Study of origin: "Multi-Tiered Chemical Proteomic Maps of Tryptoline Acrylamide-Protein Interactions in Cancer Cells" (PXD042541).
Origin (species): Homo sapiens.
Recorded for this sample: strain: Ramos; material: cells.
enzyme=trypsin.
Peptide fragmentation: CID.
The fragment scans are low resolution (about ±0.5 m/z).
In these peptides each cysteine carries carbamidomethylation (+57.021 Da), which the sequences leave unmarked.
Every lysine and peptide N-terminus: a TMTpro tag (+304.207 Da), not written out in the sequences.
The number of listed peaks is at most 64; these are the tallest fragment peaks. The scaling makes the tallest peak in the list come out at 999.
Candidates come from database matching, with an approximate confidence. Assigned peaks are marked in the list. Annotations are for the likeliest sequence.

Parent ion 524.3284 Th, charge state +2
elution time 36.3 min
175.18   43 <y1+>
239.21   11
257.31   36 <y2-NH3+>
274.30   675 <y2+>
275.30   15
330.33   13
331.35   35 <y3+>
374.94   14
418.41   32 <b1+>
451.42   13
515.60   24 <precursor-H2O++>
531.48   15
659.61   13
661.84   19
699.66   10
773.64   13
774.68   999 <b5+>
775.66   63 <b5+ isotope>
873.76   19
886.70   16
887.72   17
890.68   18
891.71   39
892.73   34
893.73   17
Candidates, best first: {"IELGGVR": "tentative, 45%", "ALGIDVR": "speculative, 5%"}
Measured neutral mass: 1046.642 Da